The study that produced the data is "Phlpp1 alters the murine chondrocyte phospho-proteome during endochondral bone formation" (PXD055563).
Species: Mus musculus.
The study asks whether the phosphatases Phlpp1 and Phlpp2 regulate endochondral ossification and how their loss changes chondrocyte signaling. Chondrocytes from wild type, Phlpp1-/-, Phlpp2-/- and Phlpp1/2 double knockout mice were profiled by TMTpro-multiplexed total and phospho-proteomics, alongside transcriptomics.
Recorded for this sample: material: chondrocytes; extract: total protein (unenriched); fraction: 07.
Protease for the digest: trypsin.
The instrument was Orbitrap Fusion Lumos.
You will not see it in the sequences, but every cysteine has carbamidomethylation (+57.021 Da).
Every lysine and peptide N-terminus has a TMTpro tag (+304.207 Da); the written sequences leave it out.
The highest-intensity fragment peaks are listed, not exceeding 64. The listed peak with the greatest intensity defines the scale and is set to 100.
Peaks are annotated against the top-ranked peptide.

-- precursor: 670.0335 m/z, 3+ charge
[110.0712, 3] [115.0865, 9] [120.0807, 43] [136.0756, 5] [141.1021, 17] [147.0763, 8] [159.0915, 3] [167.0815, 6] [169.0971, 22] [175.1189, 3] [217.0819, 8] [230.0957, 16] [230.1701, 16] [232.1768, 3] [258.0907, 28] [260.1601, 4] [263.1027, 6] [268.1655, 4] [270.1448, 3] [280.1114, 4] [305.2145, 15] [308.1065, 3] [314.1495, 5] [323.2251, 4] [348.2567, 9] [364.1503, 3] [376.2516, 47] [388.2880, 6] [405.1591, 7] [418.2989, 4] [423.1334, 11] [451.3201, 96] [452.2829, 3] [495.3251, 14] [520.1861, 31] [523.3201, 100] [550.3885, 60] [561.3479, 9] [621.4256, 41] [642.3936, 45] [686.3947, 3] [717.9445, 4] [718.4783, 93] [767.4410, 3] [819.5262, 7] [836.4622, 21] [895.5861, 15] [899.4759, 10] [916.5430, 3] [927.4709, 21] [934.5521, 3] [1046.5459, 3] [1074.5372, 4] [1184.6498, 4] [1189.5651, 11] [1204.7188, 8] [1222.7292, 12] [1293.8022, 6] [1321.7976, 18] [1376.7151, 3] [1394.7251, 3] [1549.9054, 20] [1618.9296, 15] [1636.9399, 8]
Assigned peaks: y1+ at 451.3201, y2+ at 550.3885, y3+ at 621.4256, y4+ at 718.4783, y5+ at 819.5262, y6+ at 934.5521, b1+ at 376.2516, b2+ at 523.3201, b4+ at 767.4410, b5+ at 927.4709, b6+ at 1074.5372, b7+ at 1189.5651, y6-H2O+ at 916.5430, a1+ at 348.2567, a2+ at 495.3251, a3+ at 642.3936, a5+ at 899.4759, a6+ at 1046.5459, PA-CO internal at 141.1021, PA internal at 169.0971, DT internal at 217.0819, PC-CO internal at 230.0957, PC internal at 258.0907, FD internal at 263.1027, PAV internal at 268.1655, TPA internal at 270.1448, CF-CO internal at 280.1114, CF internal at 308.1065, FDT internal at 364.1503, FPC internal at 405.1591, CFD internal at 423.1334, PCFD internal at 520.1861, Imm-F at 120.0807, whole tag at 305.2145
Top hit: AFFPCFDTPAVK
Posterior probability: 99%
Elemental formula: C83[13C]14H144N16[15N]4O23S | Calculated monoisotopic mass: 2007.0785 Da | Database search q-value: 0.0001 | Protein: Aminopeptidase B (Rnpep, Q8VCT3) | Residues: 177-188 | Organism: Mus musculus | Observed mass: 2007.079 Da